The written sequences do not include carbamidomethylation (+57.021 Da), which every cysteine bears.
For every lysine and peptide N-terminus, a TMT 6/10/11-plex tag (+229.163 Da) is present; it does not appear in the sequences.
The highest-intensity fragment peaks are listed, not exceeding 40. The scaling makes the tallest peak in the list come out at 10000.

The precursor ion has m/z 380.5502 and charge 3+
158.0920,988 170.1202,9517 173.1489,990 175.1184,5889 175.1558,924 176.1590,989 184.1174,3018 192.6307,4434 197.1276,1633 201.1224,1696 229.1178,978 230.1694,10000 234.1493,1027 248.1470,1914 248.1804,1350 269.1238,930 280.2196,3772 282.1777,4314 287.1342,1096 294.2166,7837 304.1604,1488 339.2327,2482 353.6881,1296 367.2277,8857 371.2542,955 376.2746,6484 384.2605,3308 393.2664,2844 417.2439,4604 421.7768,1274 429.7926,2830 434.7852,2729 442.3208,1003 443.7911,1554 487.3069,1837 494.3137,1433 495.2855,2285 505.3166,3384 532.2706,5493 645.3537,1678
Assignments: 175.1184 is y1; 304.1604 is y2; 417.2439 is y3; 532.2706 is y4; 645.3537 is y5; 367.2277 is b1; 184.1174 is b1++; 495.2855 is b2; 248.1470 is b2++; 158.0920 is y1-NH3; 287.1342 is y2-NH3; 353.6881 is b4-NH3++; 339.2327 is a1; 230.1694 is cleaved tag
Possible sequences:
#1 HQLDLER, 99%
Mods: only the fixed ones | Molecular formula: C46[13C]4H83N14[15N]O15 | Monoisotopic mass: 1138.6298 Da | Error: -0.9 ppm | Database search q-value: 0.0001 | Protein match: Calpain-7 (CAPN7, Q9Y6W3) | Species: Homo sapiens | Residues the ladder does not order: none

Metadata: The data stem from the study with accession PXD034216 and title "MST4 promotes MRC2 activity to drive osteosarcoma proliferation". The specimen is from Homo sapiens. The sample: strain: SaOS-2; material: osteosarcoma cells; tmt mix: MST4 overexpression and empty vector control, three replicates each. Digestion was done with trypsin. Instrument: Orbitrap Fusion, HCD.